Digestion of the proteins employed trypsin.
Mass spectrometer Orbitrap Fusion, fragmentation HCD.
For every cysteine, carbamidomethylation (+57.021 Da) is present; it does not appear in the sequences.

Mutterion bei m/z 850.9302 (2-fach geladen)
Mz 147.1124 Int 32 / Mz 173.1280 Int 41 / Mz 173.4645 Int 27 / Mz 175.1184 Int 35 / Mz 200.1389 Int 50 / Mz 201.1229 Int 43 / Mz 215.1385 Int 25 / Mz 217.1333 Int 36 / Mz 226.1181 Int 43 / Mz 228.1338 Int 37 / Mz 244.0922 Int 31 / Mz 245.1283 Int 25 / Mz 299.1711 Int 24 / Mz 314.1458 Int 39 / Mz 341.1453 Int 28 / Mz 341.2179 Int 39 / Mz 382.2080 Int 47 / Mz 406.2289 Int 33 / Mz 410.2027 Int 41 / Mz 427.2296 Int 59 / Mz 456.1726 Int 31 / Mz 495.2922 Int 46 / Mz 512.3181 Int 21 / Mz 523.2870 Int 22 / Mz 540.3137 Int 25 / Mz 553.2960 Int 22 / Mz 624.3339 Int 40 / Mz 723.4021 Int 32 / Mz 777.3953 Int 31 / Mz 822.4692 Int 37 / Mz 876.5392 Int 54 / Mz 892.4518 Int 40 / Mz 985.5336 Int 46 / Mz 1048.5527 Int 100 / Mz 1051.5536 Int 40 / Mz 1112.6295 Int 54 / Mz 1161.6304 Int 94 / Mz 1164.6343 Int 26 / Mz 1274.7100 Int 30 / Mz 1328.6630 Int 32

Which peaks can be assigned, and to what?
147.1124 = y(1) | 217.1333 = a(2) | 245.1283 = b(2) | 341.1453 = int. PQD | 406.2289 = y(4) | 456.1726 = int. PQDD | 553.2960 = y(5) | 624.3339 = y(6) | 723.4021 = y(7) | 777.3953 = y(14)++ | 822.4692 = y(8) | 985.5336 = y(9) | 1328.6630 = y(12)

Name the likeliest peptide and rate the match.
FPQDDLYVVAFTGTK (almost certain, 99%)
Apparently also in the isolation window: LGANAILGVSMATAAAAAK, 2+, precursor 850.97. Ions: 427.2296 = b(5) | 540.3137 = b(6) | 892.4518 = y(10) | 1161.6304 = y(13) | 1274.7100 = y(14)